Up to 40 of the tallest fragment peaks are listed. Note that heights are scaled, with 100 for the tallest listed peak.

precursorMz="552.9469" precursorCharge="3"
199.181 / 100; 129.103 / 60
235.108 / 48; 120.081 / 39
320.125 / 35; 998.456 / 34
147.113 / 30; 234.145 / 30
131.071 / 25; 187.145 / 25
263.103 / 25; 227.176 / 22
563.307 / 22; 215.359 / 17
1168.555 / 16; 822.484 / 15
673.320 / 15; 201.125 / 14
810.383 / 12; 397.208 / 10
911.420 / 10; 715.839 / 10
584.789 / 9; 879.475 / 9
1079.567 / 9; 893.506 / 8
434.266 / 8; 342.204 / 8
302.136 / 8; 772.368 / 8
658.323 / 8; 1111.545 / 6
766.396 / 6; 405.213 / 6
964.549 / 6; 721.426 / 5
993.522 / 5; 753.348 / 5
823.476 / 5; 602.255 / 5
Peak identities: 147.11 -> y1; 234.15 -> y2; 397.21 -> y3; 673.32 -> y5; 810.38 -> y6; 911.42 -> y7; 998.46 -> y8; 1111.55 -> y9; 1168.56 -> y10; 584.79 -> y10++; 658.32 -> y11++; 715.84 -> y12++; 772.37 -> y13++; 227.18 -> b2; 342.20 -> b3; 129.10 -> y1-H2O; 199.18 -> a2; 201.13 -> internal LS; 235.11 -> internal DF-CO; 263.10 -> internal DF; 320.13 -> internal DFG; 405.21 -> internal FGLS; 120.08 -> imm. F
Best hit: IIDFGLSTHFEYSK
Match confidence: 0.99
Molecular formula: C78H113N17O23; Theoretical neutral mass: 1655.8195 Da; Matched intensity: 75%; Bonds covered: 12 of 13; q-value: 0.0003; Taxon: Plasmodium falciparum

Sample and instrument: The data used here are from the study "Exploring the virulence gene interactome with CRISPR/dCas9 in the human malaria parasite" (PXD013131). Sample: Plasmodium falciparum 3D7. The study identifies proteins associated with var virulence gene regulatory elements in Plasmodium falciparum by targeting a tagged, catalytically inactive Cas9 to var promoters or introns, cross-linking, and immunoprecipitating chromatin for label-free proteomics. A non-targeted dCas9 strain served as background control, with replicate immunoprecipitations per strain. Formaldehyde cross-linked ring-stage parasites, nuclear chromatin sonicated, anti-HA immunoprecipitation of dCas9-3HA, on-bead trypsin/LysC digestion, C18 StageTip desalting; nanoLC-MS/MS data-dependent label-free on Q Exactive HF-X. Experimental condition: strain: 3D7. Digestion: trypsin. Acquisition: HCD on Q Exactive HF-X.